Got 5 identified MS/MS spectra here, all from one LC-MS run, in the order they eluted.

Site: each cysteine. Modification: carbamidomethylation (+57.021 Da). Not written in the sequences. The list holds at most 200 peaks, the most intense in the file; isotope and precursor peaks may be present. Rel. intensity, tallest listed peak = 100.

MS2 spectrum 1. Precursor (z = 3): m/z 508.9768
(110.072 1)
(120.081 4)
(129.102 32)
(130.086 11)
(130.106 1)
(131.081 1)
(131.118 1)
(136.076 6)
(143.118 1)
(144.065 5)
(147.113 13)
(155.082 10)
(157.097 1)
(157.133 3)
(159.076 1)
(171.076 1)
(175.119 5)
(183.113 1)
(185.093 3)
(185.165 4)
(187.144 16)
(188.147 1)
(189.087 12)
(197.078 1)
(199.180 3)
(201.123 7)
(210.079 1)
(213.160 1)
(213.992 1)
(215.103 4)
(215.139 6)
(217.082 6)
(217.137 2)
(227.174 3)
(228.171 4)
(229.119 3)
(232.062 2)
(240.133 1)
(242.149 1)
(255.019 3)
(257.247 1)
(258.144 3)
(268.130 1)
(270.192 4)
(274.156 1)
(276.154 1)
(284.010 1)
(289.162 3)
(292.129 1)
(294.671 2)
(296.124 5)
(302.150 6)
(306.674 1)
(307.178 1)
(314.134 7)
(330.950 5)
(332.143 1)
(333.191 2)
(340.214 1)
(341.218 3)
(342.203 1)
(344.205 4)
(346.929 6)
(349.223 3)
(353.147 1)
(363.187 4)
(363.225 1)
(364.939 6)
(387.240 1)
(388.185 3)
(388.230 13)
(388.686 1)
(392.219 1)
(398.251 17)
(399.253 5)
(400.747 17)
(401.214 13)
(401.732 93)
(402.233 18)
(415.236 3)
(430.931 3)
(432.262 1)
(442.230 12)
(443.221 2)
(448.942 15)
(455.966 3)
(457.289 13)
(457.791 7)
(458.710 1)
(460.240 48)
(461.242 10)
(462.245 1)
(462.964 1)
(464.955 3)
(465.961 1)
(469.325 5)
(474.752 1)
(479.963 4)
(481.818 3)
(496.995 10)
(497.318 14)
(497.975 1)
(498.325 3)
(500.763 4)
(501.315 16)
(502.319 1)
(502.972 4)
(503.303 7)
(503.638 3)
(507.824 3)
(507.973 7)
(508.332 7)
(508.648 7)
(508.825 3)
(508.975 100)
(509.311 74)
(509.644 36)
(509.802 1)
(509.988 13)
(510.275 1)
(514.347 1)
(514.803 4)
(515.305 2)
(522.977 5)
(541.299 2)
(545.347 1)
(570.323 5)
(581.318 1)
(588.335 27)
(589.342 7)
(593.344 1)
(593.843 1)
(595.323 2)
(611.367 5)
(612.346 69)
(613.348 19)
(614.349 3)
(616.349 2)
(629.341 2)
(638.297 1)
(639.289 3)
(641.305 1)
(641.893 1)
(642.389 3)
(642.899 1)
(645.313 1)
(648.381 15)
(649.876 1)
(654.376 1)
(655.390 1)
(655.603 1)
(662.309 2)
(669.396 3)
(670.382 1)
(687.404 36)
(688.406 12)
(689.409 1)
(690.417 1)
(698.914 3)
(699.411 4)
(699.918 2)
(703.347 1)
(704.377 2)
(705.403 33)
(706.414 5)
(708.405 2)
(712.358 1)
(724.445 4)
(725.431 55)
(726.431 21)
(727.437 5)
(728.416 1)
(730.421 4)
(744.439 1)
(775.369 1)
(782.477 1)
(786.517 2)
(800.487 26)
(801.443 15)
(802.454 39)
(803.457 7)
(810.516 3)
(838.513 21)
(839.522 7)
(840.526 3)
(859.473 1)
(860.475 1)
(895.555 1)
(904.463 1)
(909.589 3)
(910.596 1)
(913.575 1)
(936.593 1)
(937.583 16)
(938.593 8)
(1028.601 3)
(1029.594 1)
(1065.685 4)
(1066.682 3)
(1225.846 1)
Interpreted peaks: y1-H2O at 129.102, y1-NH3 at 130.086, y1-H2O M+1 at 130.106, y1 at 147.113, int PS-CO at 157.097, int PS at 185.093, int LV-CO at 185.165, int SE-CO at 189.087, int LL-CO at 199.180, int N(deam)L-CO at 201.123, int LV at 213.160, int VN(deam) at 215.103, int SE at 217.082, int LL at 227.174, int VK at 228.171, int N(deam)L at 229.119, int LQ at 242.149, y2-H2O at 258.144, b2 at 270.192, y2 at 276.154, y5²⁺ at 294.671, int PSE-H2O at 296.124, b5²⁺ at 306.674, b5²⁺ M+1 at 307.178, int PSE at 314.134, int LQV at 341.218, int N(deam)LL at 342.203, y6²⁺ at 344.205, y3 at 363.187, b3 at 398.251, b3 M+1 at 399.253, y7²⁺ at 400.747, y4-H2O at 442.230, y8²⁺ at 457.289, y8²⁺ M+1 at 457.791, y4 at 460.240, y4 M+1 at 461.242, y4 M+2 at 462.245, a4 at 469.325, b4 at 497.318, b4 M+1 at 498.325, precursor-H2O³⁺ at 502.972, precursor-NH3³⁺ at 503.303, precursor-NH3³⁺ M+1 at 503.638, precursor³⁺ at 508.975, precursor³⁺ M+1 at 509.311, precursor³⁺ M+2 at 509.644, y9²⁺ at 514.803, y9²⁺ M+1 at 515.305, y5-H2O at 570.323, y5 at 588.335, y5 M+1 at 589.342, b5-NH3 at 595.323, b5 at 612.346, b5 M+1 at 613.348, b5 M+2 at 614.349, y6-H2O at 669.396, y6-NH3 at 670.382, y6 at 687.404, y6 M+1 at 688.406, y6 M+2 at 689.409, b6-NH3 at 708.405, b6 at 725.431, b6 M+1 at 726.431, b6 M+2 at 727.437, y7-H2O at 782.477, y7 at 800.487, a7 at 810.516, b7 at 838.513, b7 M+1 at 839.522, b7 M+2 at 840.526, y8-H2O at 895.555, a8 at 909.589, a8 M+1 at 910.596, y8 at 913.575, b8 at 937.583, b8 M+1 at 938.593, y9 at 1028.601, b9 at 1065.685, b9 M+1 at 1066.682
Shortlist:
1. RLQVN(deam)LLVKPSEK (prob. 0.99)
Protein match: Platelet glycoprotein 4 (CD36, P16671)
Measured neutral mass: 1523.909 Da
Order taken from the database: R1-L2

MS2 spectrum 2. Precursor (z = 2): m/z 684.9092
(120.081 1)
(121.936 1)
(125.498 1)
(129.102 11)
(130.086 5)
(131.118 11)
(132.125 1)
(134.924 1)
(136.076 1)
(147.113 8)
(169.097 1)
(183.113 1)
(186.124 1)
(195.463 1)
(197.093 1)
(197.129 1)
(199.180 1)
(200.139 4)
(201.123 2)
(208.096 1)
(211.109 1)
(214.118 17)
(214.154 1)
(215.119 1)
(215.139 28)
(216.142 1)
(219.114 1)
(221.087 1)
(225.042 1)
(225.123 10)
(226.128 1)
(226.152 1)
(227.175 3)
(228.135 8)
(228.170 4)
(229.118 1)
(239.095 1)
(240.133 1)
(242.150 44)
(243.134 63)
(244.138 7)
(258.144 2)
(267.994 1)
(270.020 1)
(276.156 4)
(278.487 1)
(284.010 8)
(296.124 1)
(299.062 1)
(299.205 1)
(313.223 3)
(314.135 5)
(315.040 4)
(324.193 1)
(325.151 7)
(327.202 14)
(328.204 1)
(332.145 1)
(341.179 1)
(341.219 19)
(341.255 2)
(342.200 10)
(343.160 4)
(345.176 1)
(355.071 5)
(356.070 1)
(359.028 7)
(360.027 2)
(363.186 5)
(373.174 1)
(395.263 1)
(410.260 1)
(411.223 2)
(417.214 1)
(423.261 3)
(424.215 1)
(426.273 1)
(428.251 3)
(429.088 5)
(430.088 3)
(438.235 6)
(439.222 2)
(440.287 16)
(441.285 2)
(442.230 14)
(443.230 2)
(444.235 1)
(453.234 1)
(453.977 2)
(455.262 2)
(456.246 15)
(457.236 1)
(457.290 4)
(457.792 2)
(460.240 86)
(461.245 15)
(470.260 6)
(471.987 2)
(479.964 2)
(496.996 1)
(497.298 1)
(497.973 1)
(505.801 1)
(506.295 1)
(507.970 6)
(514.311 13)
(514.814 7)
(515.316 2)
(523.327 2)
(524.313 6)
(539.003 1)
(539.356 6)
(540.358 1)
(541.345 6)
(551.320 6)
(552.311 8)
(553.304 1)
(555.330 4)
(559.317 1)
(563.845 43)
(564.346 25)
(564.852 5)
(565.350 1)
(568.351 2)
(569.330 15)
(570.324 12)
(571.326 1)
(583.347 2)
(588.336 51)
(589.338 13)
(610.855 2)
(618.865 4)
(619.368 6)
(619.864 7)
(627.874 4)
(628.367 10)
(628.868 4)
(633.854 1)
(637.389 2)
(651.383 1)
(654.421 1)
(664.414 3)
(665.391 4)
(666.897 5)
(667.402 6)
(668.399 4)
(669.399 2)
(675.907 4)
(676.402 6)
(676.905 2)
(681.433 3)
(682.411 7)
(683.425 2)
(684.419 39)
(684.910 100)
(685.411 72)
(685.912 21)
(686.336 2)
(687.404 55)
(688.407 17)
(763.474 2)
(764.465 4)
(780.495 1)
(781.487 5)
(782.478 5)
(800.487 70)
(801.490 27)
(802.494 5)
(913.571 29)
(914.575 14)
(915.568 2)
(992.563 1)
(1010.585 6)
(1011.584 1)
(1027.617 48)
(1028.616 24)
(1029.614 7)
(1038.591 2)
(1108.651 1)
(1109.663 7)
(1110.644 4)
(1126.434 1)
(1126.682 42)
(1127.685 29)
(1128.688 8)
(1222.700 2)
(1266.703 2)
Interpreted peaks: y1-H2O at 129.102, y1-NH3 at 130.086, y1 at 147.113, int VN-CO at 186.124, int LL-CO at 199.180, int NL-CO at 200.139, int Q(deam)V-CO at 201.123, int VN at 214.118, int VN M+1 at 215.119, a2 at 215.139, a2 M+1 at 216.142, b2-H2O at 225.123, b2-H2O M+1 at 226.128, int LL at 227.175, int NL at 228.135, int VK at 228.170, int Q(deam)V at 229.118, b2 at 243.134, b2 M+1 at 244.138, y2-H2O at 258.144, y2 at 276.156, int PSE-H2O at 296.124, int PSE at 314.135, b3-H2O at 324.193, int VNL at 327.202, int VNL M+1 at 328.204, int NLL at 341.219, int LVK at 341.255, b3 at 342.200, int Q(deam)VN at 343.160, y3-H2O at 345.176, y3 at 363.186, a4 at 428.251, b4-H2O at 438.235, b4-NH3 at 439.222, int VNLL at 440.287, y4-H2O at 442.230, y4-H2O M+1 at 443.230, y4-H2O M+2 at 444.235, b4 at 456.246, y8²⁺ at 457.290, y8²⁺ M+1 at 457.792, y4 at 460.240, y4 M+1 at 461.245, y9-NH3²⁺ at 505.801, y9²⁺ at 514.311, y9²⁺ M+1 at 514.814, y9²⁺ M+2 at 515.316, b5-H2O at 551.320, y10-NH3²⁺ at 555.330, y10²⁺ at 563.845, y10²⁺ M+1 at 564.346, y10²⁺ M+2 at 564.852, y10²⁺ M+3 at 565.350, b5 at 569.330, y5-H2O at 570.324, y5-H2O M+1 at 571.326, y5 at 588.336, y5 M+1 at 589.338, y11²⁺ at 628.367, y11²⁺ M+1 at 628.868, a6 at 654.421, b6-NH3 at 665.391, precursor-H2O²⁺ at 675.907, precursor-NH3²⁺ at 676.402, precursor-NH3²⁺ M+1 at 676.905, b6 at 682.411, precursor²⁺ at 684.910, precursor²⁺ M+1 at 685.411, precursor²⁺ M+2 at 685.912, y6 at 687.404, y6 M+1 at 688.407, b7-H2O at 763.474, b7 at 781.487, y7-H2O at 782.478, y7 at 800.487, y7 M+1 at 801.490, y7 M+2 at 802.494, y8 at 913.571, y8 M+1 at 914.575, y9-NH3 at 1010.585, y9-NH3 M+1 at 1011.584, y9 at 1027.617, y9 M+1 at 1028.616, y9 M+2 at 1029.614, y10-NH3 at 1109.663, y10 at 1126.682, y10 M+1 at 1127.685, y10 M+2 at 1128.688, b11 at 1222.700
Shortlist:
1. LQ(deam)VNLLVKPSEK (prob. 0.99)
Protein match: Platelet glycoprotein 4 (CD36, P16671)
Measured neutral mass: 1367.804 Da
Order taken from the database: none

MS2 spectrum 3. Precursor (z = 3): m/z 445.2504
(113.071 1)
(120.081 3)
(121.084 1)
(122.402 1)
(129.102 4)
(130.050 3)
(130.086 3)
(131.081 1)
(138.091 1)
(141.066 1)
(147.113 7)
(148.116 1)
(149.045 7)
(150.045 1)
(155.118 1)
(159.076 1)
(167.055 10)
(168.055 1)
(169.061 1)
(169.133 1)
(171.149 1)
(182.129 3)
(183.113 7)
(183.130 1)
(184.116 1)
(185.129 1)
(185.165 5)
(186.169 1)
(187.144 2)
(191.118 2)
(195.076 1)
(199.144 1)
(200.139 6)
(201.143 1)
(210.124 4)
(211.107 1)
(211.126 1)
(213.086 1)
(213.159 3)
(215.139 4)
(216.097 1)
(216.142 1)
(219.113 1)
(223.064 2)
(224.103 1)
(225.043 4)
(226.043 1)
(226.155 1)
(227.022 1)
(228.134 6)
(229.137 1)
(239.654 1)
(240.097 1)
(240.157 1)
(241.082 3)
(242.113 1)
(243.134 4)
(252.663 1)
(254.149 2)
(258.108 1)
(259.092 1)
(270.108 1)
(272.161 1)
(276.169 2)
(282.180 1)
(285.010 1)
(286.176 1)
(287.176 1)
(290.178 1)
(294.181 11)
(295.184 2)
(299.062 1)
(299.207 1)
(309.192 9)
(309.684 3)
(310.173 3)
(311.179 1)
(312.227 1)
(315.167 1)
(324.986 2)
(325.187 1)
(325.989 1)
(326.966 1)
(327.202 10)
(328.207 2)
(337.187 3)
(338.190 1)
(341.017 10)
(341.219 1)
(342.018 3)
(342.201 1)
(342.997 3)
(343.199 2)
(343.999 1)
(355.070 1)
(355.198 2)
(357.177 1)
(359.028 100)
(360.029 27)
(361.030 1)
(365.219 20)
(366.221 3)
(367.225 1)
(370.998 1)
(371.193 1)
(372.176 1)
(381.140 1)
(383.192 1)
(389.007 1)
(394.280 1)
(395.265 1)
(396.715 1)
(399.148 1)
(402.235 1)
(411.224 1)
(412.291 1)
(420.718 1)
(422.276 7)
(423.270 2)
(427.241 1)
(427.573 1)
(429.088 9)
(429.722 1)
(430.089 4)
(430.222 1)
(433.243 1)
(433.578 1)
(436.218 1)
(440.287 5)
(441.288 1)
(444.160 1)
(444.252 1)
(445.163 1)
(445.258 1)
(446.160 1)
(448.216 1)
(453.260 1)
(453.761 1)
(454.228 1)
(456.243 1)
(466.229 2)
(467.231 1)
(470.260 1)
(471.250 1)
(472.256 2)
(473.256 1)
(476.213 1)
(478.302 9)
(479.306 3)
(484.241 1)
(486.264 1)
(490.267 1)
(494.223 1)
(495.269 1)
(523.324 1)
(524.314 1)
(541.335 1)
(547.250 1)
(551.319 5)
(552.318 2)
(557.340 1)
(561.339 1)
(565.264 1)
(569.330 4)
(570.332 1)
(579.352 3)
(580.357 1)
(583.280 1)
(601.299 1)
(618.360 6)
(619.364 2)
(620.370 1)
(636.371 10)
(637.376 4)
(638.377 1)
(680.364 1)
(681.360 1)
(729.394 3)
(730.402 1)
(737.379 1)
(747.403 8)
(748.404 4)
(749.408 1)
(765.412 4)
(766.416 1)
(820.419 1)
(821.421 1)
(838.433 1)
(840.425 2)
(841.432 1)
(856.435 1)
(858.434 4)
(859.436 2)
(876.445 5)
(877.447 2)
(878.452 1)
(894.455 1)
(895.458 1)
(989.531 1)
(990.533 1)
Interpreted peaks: Imm-F at 120.081, Imm-F M+1 at 121.084, y1-H2O at 129.102, y1-NH3 at 130.086, int GT-CO at 131.081, int GT-H2O at 141.066, y1 at 147.113, y1 M+1 at 148.116, int GT at 159.076, int VV-CO at 171.149, y3²⁺ at 183.113, int IA at 185.129, int VL-CO at 185.165, int VL-CO M+1 at 186.169, int TI-CO at 187.144, int AF-CO at 191.118, int VV at 199.144, a2 at 200.139, a2 M+1 at 201.143, b2-H2O at 210.124, b2-NH3 at 211.107, b2-H2O M+1 at 211.126, int VL at 213.159, int TI at 215.139, int TI M+1 at 216.142, int AF at 219.113, b2 at 228.134, b2 M+1 at 229.137, y4²⁺ at 239.654, y4²⁺ M+1 at 240.157, int EE-H2O at 241.082, int LE at 243.134, int GTI-H2O at 254.149, int EE at 259.092, int GTI at 272.161, y2-H2O at 276.169, int TIA at 286.176, int TIA M+1 at 287.176, y5²⁺ at 290.178, y2 at 294.181, y2 M+1 at 295.184, a3 at 299.207, b3-H2O at 309.192, y6-H2O²⁺ at 309.684, b3-NH3 at 310.173, b3-NH3 M+1 at 311.179, int VVL at 312.227, b3 at 327.202, b3 M+1 at 328.207, int VLE at 342.201, int GTIA at 343.199, y3 at 365.219, y3 M+1 at 366.221, y3 M+2 at 367.225, int LEE at 372.176, a4 at 412.291, b4-H2O at 422.276, int TIAF at 433.243, b4 at 440.287, b4 M+1 at 441.288, y4 at 478.302, y4 M+1 at 479.306, y9-H2O²⁺ at 495.269, a5 at 541.335, b5-H2O at 551.319, b5-H2O M+1 at 552.318, y5-H2O at 561.339, b5 at 569.330, b5 M+1 at 570.332, y5 at 579.352, y5 M+1 at 580.357, y6-H2O at 618.360, y6-H2O M+1 at 619.364, y6-H2O M+2 at 620.370, y6 at 636.371, y6 M+1 at 637.376, y6 M+2 at 638.377, b6-H2O at 680.364, b7-H2O at 737.379, y7-H2O at 747.403, y7-H2O M+1 at 748.404, y7-H2O M+2 at 749.408, y7 at 765.412, y7 M+1 at 766.416, b8-H2O at 838.433, b8 at 856.435, y8-H2O at 876.445, y8-H2O M+1 at 877.447, y8-H2O M+2 at 878.452, y8 at 894.455, y8 M+1 at 895.458, y9-H2O at 989.531, y9-H2O M+1 at 990.533
Shortlist:
1. QVVLEEGTIAFK (prob. 0.99)
Protein match: Platelet glycoprotein 4 (CD36, P16671)
Measured neutral mass: 1332.729 Da
Order taken from the database: Q1-V2

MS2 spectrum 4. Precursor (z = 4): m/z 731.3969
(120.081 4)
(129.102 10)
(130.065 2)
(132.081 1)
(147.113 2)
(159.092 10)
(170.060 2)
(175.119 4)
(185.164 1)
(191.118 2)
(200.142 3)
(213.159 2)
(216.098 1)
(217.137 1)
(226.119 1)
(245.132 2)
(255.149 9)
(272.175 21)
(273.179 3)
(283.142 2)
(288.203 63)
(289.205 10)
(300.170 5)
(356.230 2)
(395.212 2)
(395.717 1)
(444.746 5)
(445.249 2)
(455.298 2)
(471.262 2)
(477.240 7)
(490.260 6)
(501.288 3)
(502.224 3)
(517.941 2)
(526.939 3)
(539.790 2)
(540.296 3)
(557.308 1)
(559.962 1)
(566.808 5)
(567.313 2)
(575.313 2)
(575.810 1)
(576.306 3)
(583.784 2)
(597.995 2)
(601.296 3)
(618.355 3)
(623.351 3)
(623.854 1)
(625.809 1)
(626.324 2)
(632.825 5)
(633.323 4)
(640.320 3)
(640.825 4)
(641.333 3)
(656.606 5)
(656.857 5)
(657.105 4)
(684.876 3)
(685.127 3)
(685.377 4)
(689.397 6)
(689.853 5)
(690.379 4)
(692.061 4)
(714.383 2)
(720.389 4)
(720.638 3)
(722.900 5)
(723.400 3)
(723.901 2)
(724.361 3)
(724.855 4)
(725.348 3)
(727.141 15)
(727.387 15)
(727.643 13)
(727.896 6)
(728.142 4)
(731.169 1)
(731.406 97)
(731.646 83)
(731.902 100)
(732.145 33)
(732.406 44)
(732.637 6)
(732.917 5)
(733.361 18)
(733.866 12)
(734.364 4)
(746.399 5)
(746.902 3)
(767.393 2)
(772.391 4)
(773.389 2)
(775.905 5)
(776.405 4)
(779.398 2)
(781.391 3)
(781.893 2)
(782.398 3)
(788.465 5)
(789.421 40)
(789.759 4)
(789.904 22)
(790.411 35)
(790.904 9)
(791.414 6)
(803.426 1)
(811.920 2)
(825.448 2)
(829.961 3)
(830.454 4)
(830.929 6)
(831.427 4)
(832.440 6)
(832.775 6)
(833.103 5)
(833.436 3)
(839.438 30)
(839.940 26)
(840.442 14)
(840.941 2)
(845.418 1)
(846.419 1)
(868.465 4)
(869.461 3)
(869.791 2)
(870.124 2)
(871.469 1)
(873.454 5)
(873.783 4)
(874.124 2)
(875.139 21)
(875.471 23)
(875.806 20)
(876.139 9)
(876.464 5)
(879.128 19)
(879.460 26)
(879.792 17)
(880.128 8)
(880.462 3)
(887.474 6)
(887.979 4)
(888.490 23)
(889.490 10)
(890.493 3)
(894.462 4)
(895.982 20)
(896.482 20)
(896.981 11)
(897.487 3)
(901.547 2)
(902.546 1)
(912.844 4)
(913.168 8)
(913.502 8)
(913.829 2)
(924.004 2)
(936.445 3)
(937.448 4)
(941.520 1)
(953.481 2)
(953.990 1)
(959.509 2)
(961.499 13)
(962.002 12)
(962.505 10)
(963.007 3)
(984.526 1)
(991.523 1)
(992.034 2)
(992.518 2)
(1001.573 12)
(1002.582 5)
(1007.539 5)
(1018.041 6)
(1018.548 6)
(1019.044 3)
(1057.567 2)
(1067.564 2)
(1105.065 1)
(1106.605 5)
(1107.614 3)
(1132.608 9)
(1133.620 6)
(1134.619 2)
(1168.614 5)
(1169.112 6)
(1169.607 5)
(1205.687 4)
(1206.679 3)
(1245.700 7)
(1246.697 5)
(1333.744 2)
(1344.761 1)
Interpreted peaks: Imm-W at 159.092, y1 at 175.119, int IV-CO at 185.164, int IV at 213.159, int IM-CO at 217.137, int IM at 245.132, a2 at 272.175, a2 M+1 at 273.179, y2 at 288.203, y2 M+1 at 289.205, b2 at 300.170, y7²⁺ at 395.212, y7²⁺ M+1 at 395.717, y8²⁺ at 444.746, y8²⁺ M+1 at 445.249, b7²⁺ at 471.262, y4 at 490.260, y9²⁺ at 501.288, b13³⁺ at 526.939, b8²⁺ at 539.790, b8²⁺ M+1 at 540.296, b4 at 557.308, b14³⁺ at 559.962, y10²⁺ at 566.808, y10²⁺ M+1 at 567.313, b9²⁺ at 575.313, b9²⁺ M+1 at 575.810, y5 at 618.355, y11²⁺ at 623.351, y11²⁺ M+1 at 623.854, b10²⁺ at 632.825, b10²⁺ M+1 at 633.323, y23⁴⁺ at 656.606, y23⁴⁺ M+1 at 656.857, y23⁴⁺ M+2 at 657.105, y24⁴⁺ at 684.876, y24⁴⁺ M+1 at 685.127, y24⁴⁺ M+2 at 685.377, y6-H2O at 714.383, b12-H2O²⁺ at 724.361, b12-NH3²⁺ at 724.855, precursor-NH3⁴⁺ at 727.141, precursor-NH3⁴⁺ M+1 at 727.387, precursor-NH3⁴⁺ M+2 at 727.643, precursor-NH3⁴⁺ M+3 at 727.896, b12²⁺ at 733.361, b12²⁺ M+1 at 733.866, b12²⁺ M+2 at 734.364, y7-NH3 at 772.391, y7-NH3 M+1 at 773.389, b13-NH3²⁺ at 781.391, b13-NH3²⁺ M+1 at 781.893, b13-NH3²⁺ M+2 at 782.398, y7 at 789.421, b13²⁺ at 789.904, b13²⁺ M+1 at 790.411, y15²⁺ at 829.961, b14-NH3²⁺ at 830.929, b14-NH3²⁺ M+1 at 831.427, y22³⁺ at 832.440, y22³⁺ M+1 at 832.775, y22³⁺ M+2 at 833.103, y22³⁺ M+3 at 833.436, b14²⁺ at 839.438, b14²⁺ M+1 at 839.940, b14²⁺ M+2 at 840.442, b14²⁺ M+3 at 840.941, y8-NH3 at 871.469, y23³⁺ at 875.139, y23³⁺ M+1 at 875.471, y23³⁺ M+2 at 875.806, y23³⁺ M+3 at 876.139, b23³⁺ at 879.128, b23³⁺ M+1 at 879.460, b23³⁺ M+2 at 879.792, b23³⁺ M+3 at 880.128, y16²⁺ at 887.474, y16²⁺ M+1 at 887.979, y8 at 888.490, y8 M+1 at 889.490, y8 M+2 at 890.493, b15²⁺ at 895.982, b15²⁺ M+1 at 896.482, b15²⁺ M+2 at 896.981, b15²⁺ M+3 at 897.487, y24³⁺ at 912.844, b7 at 941.520, b16²⁺ at 961.499, b16²⁺ M+1 at 962.002, b16²⁺ M+2 at 962.505, b16²⁺ M+3 at 963.007, y18²⁺ at 991.523, y9 at 1001.573, y9 M+1 at 1002.582, b17²⁺ at 1018.041, b17²⁺ M+1 at 1018.548, b17²⁺ M+2 at 1019.044, b18²⁺ at 1067.564, y10 at 1132.608, y10 M+1 at 1133.620, y10 M+2 at 1134.619, y11 at 1245.700, y11 M+1 at 1246.697, y12 at 1344.761
Shortlist:
1. WLKELRDHADSNIVIMLVGNKSDLR (prob. 0.99)
Measured neutral mass: 2921.558 Da
Order taken from the database: L5-D7, S11-N12, G19-N20, S22-D23
Apparently also in the isolation window: KQVVLEEGTIAFK (2+), giving y1 at 147.113, b3 at 356.230, b4 at 455.298, y8 at 894.462, y9 at 1007.539, y10 at 1106.605

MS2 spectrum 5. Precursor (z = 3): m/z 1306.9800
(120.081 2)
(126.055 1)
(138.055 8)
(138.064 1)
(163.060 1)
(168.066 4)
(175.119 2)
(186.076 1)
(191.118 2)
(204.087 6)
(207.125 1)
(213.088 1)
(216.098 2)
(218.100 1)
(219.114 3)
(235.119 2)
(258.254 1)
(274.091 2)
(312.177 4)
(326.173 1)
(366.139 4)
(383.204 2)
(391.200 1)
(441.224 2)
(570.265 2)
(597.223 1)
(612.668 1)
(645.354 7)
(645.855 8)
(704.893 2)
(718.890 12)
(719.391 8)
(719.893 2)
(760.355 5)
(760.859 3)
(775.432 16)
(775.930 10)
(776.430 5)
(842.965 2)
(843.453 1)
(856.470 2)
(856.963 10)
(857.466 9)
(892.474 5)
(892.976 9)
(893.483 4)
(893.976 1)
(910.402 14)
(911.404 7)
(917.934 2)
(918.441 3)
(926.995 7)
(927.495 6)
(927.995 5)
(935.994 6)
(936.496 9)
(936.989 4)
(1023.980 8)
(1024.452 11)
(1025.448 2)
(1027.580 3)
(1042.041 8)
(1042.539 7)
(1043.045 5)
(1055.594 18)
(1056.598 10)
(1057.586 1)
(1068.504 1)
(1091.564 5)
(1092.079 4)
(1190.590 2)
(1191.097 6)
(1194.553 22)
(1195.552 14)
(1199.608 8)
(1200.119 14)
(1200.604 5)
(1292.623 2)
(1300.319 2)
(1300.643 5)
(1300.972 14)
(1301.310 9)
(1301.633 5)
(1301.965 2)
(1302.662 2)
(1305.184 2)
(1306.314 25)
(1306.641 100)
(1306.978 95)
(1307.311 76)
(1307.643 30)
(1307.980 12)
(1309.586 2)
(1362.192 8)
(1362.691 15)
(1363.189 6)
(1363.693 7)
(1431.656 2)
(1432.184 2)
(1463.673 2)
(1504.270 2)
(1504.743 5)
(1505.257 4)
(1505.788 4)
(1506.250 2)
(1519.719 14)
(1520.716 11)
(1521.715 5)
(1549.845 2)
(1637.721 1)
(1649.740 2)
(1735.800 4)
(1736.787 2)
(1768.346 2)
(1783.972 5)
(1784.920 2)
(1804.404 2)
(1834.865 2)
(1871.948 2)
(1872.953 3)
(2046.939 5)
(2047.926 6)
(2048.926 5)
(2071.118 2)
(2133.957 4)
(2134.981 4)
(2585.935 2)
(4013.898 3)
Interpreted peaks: Imm-F at 120.081, y1 at 175.119, y2 at 312.177, int PID at 326.173, y3 at 441.224, y4 at 570.265, y13²⁺ at 760.355, y13²⁺ M+1 at 760.859, y7 at 910.402, y7 M+1 at 911.404, y16²⁺ at 917.934, y16²⁺ M+1 at 918.441, y18²⁺ at 1023.980, y8 at 1024.452, y8 M+1 at 1025.448, b9 at 1057.586, y10 at 1194.553, y10 M+1 at 1195.552, precursor-H2O³⁺ at 1300.972, precursor-H2O³⁺ M+1 at 1301.310, precursor³⁺ at 1306.978, precursor³⁺ M+1 at 1307.311, precursor³⁺ M+2 at 1307.643, precursor³⁺ M+3 at 1307.980, y11 at 1309.586, y25²⁺ at 1431.656, y13 at 1519.719, y13 M+1 at 1520.716, y13 M+2 at 1521.715, y15 at 1735.800, b32²⁺ at 1804.404, y16 at 1834.865, y18 at 2046.939, y18 M+1 at 2047.926, y18 M+2 at 2048.926, y19 at 2133.957
Shortlist:
1. (ac)-EGRPVYISLPHFLYASPDVSEPIDGLNPNEEEHR (prob. 0.90)
Protein match: Platelet glycoprotein 4 (CD36, P16671)
Measured neutral mass: 3917.918 Da
Order taken from the database: E1-L9, P10-A15, P17-D18, S20-E21, P22-I23, G25-L26, P28-E30

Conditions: The sample material stems from Homo sapiens. The digesting enzyme was trypsin. Dissociation method: HCD.